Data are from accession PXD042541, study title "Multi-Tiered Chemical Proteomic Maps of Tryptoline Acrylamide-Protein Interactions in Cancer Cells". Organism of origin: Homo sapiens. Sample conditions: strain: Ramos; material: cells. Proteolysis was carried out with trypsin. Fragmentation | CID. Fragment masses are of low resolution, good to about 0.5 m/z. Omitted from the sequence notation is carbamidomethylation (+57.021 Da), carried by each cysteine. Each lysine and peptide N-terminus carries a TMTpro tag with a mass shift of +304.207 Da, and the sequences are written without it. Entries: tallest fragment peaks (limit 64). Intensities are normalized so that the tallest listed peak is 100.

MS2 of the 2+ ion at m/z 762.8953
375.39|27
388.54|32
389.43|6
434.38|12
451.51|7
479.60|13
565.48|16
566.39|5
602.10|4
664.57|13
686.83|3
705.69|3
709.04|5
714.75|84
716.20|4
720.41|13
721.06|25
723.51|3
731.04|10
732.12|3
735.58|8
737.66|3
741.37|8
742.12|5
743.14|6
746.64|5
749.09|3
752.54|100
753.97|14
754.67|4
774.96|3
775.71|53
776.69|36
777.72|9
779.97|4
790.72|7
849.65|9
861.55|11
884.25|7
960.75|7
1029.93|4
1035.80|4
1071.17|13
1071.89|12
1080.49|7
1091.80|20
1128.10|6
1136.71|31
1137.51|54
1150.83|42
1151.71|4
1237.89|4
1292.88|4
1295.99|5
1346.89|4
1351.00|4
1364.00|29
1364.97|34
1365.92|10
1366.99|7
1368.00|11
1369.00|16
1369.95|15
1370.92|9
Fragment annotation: 375.39 [y3+], 861.55 [y7+], 960.75 [y8+], 1091.80 [y9+], 434.38 [b1+], 565.48 [b2+], 664.57 [b3+], 735.58 [b4+], 849.65 [b5+], 1035.80 [b6+], 1150.83 [b7+], 1237.89 [b8+], 753.97 [parent-H2O++], 566.39 [b2+ isotope], 1151.71 [b7+ isotope]
Peptide: EMVANWDSLR (99%)
Calculated mass: 1523.7727 Da
Precursor mass error: +2.2 ppm
Matched intensity: 21%
Cleavages seen: 8 of 9
Protein match: Leucine--tRNA ligase, cytoplasmic (LARS1, Q9P2J5)
Location: 776-785
Protein's organism: Homo sapiens
Precursor neutral mass: 1523.776 Da
Order not shown by the fragments: L9-R10